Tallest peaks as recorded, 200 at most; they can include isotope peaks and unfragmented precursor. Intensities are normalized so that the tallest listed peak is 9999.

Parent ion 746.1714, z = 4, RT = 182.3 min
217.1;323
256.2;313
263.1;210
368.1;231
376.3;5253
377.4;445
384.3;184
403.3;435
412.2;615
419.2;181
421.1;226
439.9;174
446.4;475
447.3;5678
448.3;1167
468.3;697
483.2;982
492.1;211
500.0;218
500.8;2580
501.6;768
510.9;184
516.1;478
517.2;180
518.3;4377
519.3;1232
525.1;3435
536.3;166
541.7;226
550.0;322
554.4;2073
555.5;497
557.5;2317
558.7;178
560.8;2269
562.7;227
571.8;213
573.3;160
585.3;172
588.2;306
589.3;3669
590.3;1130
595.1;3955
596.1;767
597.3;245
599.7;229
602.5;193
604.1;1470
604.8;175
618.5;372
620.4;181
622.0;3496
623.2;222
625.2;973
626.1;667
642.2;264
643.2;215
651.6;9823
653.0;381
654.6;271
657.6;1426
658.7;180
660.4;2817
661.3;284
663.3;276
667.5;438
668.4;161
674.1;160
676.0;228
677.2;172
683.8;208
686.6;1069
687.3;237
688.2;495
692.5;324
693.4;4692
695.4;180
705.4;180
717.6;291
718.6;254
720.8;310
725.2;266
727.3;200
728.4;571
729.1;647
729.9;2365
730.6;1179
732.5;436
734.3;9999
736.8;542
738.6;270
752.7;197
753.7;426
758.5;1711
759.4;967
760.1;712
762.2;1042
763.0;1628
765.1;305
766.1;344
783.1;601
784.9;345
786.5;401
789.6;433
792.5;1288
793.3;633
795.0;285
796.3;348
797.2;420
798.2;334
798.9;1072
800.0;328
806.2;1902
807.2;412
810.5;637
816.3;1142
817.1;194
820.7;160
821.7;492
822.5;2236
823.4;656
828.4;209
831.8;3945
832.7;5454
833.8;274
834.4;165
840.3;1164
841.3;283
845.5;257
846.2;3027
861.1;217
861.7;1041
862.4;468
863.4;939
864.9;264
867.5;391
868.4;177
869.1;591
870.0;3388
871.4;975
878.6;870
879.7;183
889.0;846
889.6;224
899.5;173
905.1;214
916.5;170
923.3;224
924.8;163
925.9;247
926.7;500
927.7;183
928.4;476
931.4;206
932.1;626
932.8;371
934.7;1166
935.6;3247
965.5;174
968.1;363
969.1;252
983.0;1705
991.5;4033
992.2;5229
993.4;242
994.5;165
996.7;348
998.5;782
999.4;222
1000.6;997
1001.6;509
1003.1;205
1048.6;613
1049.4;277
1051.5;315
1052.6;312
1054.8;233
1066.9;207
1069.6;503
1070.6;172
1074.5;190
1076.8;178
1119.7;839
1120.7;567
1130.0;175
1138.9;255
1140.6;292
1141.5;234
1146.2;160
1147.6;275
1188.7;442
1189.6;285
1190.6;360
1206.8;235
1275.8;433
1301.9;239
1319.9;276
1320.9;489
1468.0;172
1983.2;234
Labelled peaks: 376.3 -> y1, 447.3 -> y2, 518.3 -> y3, 589.3 -> y4, 832.7 -> y7, 1000.6 -> y9, 500.8 -> y9(2+), 557.5 -> y10(2+), 622.0 -> y11(2+), 686.6 -> y12(2+), 729.9 -> y13(2+), 758.5 -> y14(2+), 831.8 -> y15(2+), 889.0 -> y16(2+), 932.1 -> y17(2+), 618.5 -> b4, 878.6 -> b6, 935.6 -> b7, 1048.6 -> b8, 525.1 -> b8(2+), 1119.7 -> b9, 604.1 -> b10(2+), 1319.9 -> b11, 660.4 -> b11(2+), 762.2 -> b13(2+), 806.2 -> b14(2+), 991.5 -> b17(2+), 861.7 -> b15-H2O(2+), 377.4 -> y1 iso1, 448.3 -> y2 iso1, 519.3 -> y3 iso1, 590.3 -> y4 iso1, 833.8 -> y7 iso1, 879.7 -> b6 iso1, 1001.6 -> y9 iso1, 1049.4 -> b8 iso1, 1120.7 -> b9 iso1
Best match: [TMT6plex]-STSLFLGLASLFGSEELPASGVAAAK[TMT6plex]
Confidence in the match: 0.99
Calculated monoisotopic mass: 2980.6527 Da
Precursor error: +1.3 ppm
Intensity explained: 40%
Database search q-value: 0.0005
Protein match: Narbonolide/10-deoxymethynolide synthase PikA1 (PAPYR_8948, A0ABQ8U9J5)
Location: 7561-7586
Termini: one end was not made by the enzyme

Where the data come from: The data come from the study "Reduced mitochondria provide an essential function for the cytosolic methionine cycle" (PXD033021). The sample under study is from Paratrimastix pyriformis. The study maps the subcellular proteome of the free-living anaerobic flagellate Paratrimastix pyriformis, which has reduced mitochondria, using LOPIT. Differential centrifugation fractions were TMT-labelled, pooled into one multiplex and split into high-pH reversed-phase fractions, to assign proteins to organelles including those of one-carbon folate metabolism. Conditions of this sample: material: cells; tmt channels: differential centrifugation subcellular fractions (LOPIT). Enzyme: trypsin. Instrument: Orbitrap Fusion; fragmentation: CID. Fragments were measured at unit resolution, so match them within 0.5 m/z.